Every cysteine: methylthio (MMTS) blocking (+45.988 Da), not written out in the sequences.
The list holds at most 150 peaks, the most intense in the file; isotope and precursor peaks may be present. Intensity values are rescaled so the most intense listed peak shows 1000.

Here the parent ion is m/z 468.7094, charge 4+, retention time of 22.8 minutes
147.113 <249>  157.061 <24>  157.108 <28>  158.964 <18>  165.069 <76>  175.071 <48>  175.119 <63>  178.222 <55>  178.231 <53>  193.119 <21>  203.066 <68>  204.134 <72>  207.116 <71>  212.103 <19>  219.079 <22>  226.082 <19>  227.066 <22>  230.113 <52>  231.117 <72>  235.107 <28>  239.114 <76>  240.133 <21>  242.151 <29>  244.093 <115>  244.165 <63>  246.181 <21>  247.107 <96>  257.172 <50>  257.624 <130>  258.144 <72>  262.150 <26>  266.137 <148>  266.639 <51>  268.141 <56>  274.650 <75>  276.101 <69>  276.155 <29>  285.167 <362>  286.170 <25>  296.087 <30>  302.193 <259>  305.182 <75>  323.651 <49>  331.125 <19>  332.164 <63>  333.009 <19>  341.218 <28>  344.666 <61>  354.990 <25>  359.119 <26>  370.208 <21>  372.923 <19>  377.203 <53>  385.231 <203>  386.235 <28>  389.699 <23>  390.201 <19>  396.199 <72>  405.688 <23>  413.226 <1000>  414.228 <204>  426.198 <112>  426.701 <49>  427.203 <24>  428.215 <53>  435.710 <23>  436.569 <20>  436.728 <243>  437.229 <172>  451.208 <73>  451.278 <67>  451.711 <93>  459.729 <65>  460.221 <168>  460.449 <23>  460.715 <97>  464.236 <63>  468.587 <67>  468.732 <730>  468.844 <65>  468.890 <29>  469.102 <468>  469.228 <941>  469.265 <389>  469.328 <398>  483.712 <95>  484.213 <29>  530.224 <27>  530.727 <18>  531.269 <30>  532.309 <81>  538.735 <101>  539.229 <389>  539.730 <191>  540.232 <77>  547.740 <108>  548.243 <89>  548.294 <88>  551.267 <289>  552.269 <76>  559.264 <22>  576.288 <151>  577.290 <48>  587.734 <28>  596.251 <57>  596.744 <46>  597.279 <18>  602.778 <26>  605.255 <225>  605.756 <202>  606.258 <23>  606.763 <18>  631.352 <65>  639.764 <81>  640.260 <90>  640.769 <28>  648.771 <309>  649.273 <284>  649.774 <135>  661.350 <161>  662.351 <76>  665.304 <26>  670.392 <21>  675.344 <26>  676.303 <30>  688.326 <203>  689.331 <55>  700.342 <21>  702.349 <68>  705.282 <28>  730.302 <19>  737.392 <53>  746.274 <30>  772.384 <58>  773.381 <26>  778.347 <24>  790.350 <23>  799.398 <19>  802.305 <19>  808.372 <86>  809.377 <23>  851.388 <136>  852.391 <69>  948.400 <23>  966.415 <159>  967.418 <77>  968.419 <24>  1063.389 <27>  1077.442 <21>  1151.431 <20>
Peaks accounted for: y1 +K at 147.113, y2 +E at 276.155, y3 +T at 377.203, y4 +S at 464.236, y5 +S at 551.267, y6 +H at 688.326, y6(2+) at 344.666, y6(3+) at 230.113, y7 +Y at 851.388, y7(2+) at 426.198, y8 +D at 966.415, y8(2+) at 483.712, y9(2+) +Q at 547.740, y10(2+) +D at 605.255, y11(2+) +S at 648.771, y12(2+) +Y at 730.302, b2 +RQ at 285.167, b3 +Q at 413.226, b3(2+) at 207.116, b4 +Y at 576.288, b5(2+) +S at 332.164, b6 +D at 778.347, y2-H2O at 258.144, y8-H2O at 948.400, y9-NH3 at 1077.442, y9-H2O(2+) at 538.735, y9-NH3(2+) at 539.229, y10-H2O(2+) at 596.251, y10-NH3(2+) at 596.744, y11-H2O(2+) at 639.764, y11-NH3(2+) at 640.260, b2-NH3 at 268.141, b3-NH3 at 396.199, b4-NH3 at 559.264, b5-NH3(2+) at 323.651, a2 at 257.172, a3 at 385.231, a4 at 548.294, internal SS-H2O at 157.061, internal SS at 175.071, internal SD at 203.066, internal DQ at 244.093, internal SDQ at 331.125, internal DQD at 359.119, b2+i at 286.170, a3+i at 386.235, b3+i at 414.228, y7(2+)+i at 426.701, y7(2+)+2i at 427.203, y8(2+)+i at 484.213, y9-NH3(2+)+i at 539.730, y9-NH3(2+)+2i at 540.232, y9(2+)+i at 548.243, y5+i at 552.269, b4+i at 577.290, y10(2+)+i at 605.756, y10(2+)+2i at 606.258, y10(2+)+3i at 606.763, y11(2+)+i at 649.273, y11(2+)+2i at 649.774, y6+i at 689.331, y7+i at 852.391, y8+i at 967.418, y8+2i at 968.419
Leading candidate: RQQYSDQDYHSSTEK
Probability: 99%
Close rivals: none found
Molecular formula: C77H114N24O31; Calculated monoisotopic mass: 1870.8082 Da; Mass error: +0.2 ppm; Explained intensity: 50%; Backbone bonds with an ion: 13 of 14; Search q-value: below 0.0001; From protein: Tight junction protein 2 (Tjp2, Q9Z0U1); Taxon: Mus musculus; Observed mass: 1870.808 Da

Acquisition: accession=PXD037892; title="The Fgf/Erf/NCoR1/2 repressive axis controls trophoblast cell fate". Sample source (organism): Mus musculus. Conditions of this sample: strain: TSGFP trophoblast stem cell line; material: trophoblast stem cells; genotype: Tbl1x-3xFlag overexpression; treatment: PD0325901; dose: 3 µM; extract: anti-FLAG co-immunoprecipitation of nuclear extract, on-bead digest; method: Orbitrap Fusion Lumos. Proteolytic enzyme: trypsin. Fragment ions were generated by HCD.